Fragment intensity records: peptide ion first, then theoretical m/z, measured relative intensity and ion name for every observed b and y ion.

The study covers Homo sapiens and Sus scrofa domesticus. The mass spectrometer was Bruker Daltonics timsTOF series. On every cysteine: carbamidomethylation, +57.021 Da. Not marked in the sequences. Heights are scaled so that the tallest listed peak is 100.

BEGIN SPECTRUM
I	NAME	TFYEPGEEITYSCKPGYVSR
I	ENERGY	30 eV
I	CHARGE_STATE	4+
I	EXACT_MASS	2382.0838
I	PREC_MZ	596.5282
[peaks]
678.357 : 100.0% [y6]
608.793 : 99.1% [y10(2+)]
483.745 : 94.8% [y8(2+)]
659.316 : 81.9% [y11(2+)]
953.389 : 73.3% [b8]
527.261 : 59.5% [y9(2+)]
412.187 : 56.9% [b3]
581.304 : 54.3% [y5]
806.452 : 54.3% [y7]
524.283 : 51.7% [y4]
403.730 : 50.0% [y7(2+)]
715.858 : 49.1% [y12(2+)]
541.229 : 47.4% [b4]
966.483 : 43.1% [y8]
695.304 : 34.5% [b6]
END SPECTRUM

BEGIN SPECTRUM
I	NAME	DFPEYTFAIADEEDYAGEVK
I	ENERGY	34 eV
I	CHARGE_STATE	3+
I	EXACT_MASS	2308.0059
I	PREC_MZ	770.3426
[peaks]
263.103 : 100.0% [b2]
375.224 : 94.7% [y3]
971.415 : 94.7% [b8]
432.245 : 88.4% [y4]
520.233 : 87.4% [y9(2+)]
781.373 : 79.0% [y7]
246.181 : 76.9% [y2]
666.346 : 75.8% [y6]
910.415 : 70.5% [y8]
1023.963 : 66.3% [y18(2+)]
753.309 : 62.1% [b6]
503.282 : 61.0% [y5]
391.190 : 53.7% [y7(2+)]
489.198 : 51.6% [b4]
1039.458 : 49.5% [y9]
1154.485 : 47.4% [y10]
900.377 : 43.2% [b7]
1225.522 : 34.7% [y11]
613.265 : 26.3% [y11(2+)]
652.261 : 23.2% [b5]
577.746 : 21.1% [y10(2+)]
669.807 : 21.1% [y12(2+)]
END SPECTRUM

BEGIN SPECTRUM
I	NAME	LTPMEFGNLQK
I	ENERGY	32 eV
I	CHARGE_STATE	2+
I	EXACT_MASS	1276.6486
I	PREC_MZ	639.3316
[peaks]
312.192 : 100.0% [b3]
966.471 : 92.2% [y8]
706.388 : 88.9% [y6]
559.320 : 74.5% [y5]
835.431 : 68.9% [y7]
388.255 : 60.0% [y3]
502.298 : 60.0% [y4]
776.365 : 50.0% [b7]
1063.524 : 33.3% [y9]
END SPECTRUM

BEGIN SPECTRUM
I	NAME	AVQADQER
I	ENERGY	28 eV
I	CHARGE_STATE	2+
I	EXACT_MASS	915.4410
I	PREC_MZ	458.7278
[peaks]
746.343 : 100.0% [y6]
618.284 : 79.0% [y5]
299.171 : 58.5% [b3]
547.247 : 35.4% [y4]
370.208 : 27.1% [b4]
432.220 : 27.1% [y3]
END SPECTRUM

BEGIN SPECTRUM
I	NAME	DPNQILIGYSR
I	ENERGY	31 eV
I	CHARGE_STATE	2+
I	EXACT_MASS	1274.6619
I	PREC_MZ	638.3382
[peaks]
455.188 : 100.0% [b4]
821.488 : 66.3% [y7]
595.320 : 61.8% [y5]
681.357 : 50.6% [b6]
568.273 : 48.3% [b5]
708.404 : 43.8% [y6]
482.236 : 11.2% [y4]
END SPECTRUM

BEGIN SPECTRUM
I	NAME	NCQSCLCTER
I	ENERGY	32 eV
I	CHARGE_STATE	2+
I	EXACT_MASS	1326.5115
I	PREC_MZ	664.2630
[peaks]
565.240 : 100.0% [y4]
490.171 : 98.7% [b4]
1053.445 : 81.2% [y8]
925.387 : 77.9% [y7]
405.209 : 72.1% [y3]
838.355 : 66.9% [y6]
275.081 : 55.9% [b2]
304.162 : 51.3% [y2]
678.324 : 50.6% [y5]
403.139 : 44.2% [b3]
650.202 : 41.6% [b5]
763.286 : 35.1% [b6]
923.317 : 23.4% [b7]
END SPECTRUM

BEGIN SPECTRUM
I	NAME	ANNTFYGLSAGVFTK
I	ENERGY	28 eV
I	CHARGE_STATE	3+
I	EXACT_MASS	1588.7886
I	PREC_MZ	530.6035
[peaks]
709.388 : 100.0% [y7]
395.229 : 70.5% [y3]
551.319 : 66.7% [y5]
879.493 : 64.7% [y9]
401.178 : 63.8% [b4]
622.356 : 57.1% [y6]
494.297 : 48.6% [y4]
768.331 : 41.9% [b7]
548.246 : 35.2% [b5]
1042.557 : 21.9% [y10]
END SPECTRUM

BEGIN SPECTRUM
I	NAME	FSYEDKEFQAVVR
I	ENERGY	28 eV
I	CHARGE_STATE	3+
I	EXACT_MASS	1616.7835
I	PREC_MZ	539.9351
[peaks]
719.420 : 100.0% [y6]
610.817 : 84.1% [y10(2+)]
735.865 : 68.2% [y12(2+)]
488.782 : 63.6% [y8(2+)]
444.293 : 61.4% [y4]
692.349 : 58.3% [y11(2+)]
373.256 : 49.2% [y3]
546.296 : 49.2% [y9(2+)]
848.462 : 41.7% [y7]
572.352 : 37.1% [y5]
274.187 : 35.6% [y2]
976.557 : 18.2% [y8]
1046.447 : 18.2% [b8]
899.378 : 9.9% [b7]
770.336 : 6.8% [b6]
END SPECTRUM

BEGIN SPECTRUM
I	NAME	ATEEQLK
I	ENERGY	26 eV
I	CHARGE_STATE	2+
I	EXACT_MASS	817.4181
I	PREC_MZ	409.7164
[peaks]
646.341 : 100.0% [y5]
517.298 : 45.8% [y4]
747.388 : 36.8% [y6]
260.197 : 16.3% [y2]
388.255 : 10.4% [y3]
559.236 : 6.8% [b5]
672.320 : 2.6% [b6]
431.177 : 2.4% [b4]
END SPECTRUM

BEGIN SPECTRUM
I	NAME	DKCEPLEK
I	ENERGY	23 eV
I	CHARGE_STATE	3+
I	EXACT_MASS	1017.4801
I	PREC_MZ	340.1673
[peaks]
486.292 : 100.0% [y4]
389.239 : 85.8% [y3]
533.202 : 77.9% [b4]
276.155 : 65.5% [y2]
404.160 : 60.2% [b3]
244.129 : 57.5% [b2]
615.335 : 47.8% [y5]
END SPECTRUM